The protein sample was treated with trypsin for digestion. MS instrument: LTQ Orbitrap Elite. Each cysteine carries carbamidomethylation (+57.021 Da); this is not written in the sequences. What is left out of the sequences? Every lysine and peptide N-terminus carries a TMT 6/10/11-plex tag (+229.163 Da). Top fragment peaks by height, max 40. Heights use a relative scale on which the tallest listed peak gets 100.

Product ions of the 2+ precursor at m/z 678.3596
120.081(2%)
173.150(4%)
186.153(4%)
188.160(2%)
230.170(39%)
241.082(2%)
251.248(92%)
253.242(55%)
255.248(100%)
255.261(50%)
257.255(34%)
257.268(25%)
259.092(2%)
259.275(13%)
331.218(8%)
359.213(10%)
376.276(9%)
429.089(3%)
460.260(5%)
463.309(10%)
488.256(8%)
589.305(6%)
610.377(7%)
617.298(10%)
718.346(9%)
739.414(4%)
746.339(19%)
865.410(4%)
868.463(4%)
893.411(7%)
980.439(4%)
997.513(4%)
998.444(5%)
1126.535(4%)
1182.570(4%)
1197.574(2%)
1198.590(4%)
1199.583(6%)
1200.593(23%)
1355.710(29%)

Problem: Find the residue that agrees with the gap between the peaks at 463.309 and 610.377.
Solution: The spacing comes out at 147.068. That corresponds to phenylalanine (F), residue mass 147.068.

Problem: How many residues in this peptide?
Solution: Residue count: 7.

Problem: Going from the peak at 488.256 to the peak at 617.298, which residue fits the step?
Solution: The distance between the peaks is 129.042, which fits the residue mass of glutamate (E), 129.043.

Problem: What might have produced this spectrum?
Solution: EEEEFSK
Match probability: 0.99

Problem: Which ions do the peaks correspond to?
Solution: 376.276 y(1) | 463.309 y(2) | 610.377 y(3) | 739.414 y(4) | 868.463 y(5) | 997.513 y(6) | 359.213 b(1) | 488.256 b(2) | 617.298 b(3) | 746.339 b(4) | 893.411 b(5) | 980.439 b(6) | 331.218 a(1) | 460.260 a(2) | 589.305 a(3) | 718.346 a(4) | 865.410 a(5) | 1355.710 prec | 120.081 F immonium | 230.170 whole tag

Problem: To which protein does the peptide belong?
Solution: Liver carboxylesterase 2-like (A0A3Q2CHP4), residues 1014 to 1020 (not unique: other genes encoding it, 6).